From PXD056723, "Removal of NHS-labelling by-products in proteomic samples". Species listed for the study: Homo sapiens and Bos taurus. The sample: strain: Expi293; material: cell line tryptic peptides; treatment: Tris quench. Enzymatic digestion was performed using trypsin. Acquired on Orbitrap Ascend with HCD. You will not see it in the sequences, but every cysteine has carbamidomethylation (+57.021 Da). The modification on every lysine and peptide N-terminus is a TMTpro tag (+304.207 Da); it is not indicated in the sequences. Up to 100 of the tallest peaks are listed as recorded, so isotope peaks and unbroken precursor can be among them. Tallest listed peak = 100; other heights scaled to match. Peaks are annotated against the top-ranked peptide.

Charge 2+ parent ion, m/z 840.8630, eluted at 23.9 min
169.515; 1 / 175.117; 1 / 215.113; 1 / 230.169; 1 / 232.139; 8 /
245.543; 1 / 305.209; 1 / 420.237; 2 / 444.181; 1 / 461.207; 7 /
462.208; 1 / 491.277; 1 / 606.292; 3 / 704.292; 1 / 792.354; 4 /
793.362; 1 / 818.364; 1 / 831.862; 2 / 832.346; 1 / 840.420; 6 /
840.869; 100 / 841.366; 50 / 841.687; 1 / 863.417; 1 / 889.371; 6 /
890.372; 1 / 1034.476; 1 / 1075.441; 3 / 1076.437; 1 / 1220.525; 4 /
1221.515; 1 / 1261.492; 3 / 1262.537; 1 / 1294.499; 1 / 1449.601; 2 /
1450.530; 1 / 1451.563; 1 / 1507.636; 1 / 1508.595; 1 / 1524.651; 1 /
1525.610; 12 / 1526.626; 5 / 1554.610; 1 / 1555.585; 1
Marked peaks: y1 at 175.117, y2-NH3 at 215.113, y2 at 232.139, b1 at 420.237, y5-NH3 at 444.181, y5 at 461.207, y5 M+1 at 462.208, b2 at 491.277, b3 at 606.292, y8 at 704.292, b5 at 792.354, b5 M+1 at 793.362, parent-H2O++ at 831.862, parent-NH3++ at 832.346, parent++ at 840.869, parent++ M+1 at 841.366, b6 at 863.417, y11 at 889.371, y11 M+1 at 890.372, b9 at 1034.476, y13 at 1075.441, y13 M+1 at 1076.437, b11 at 1220.525, y15 at 1261.492, b14 at 1449.601
Putative IDs:
- DADADAGGGADGGDGR, probability 99%
Modifications: only the fixed ones; Bonds covered: 10 of 15; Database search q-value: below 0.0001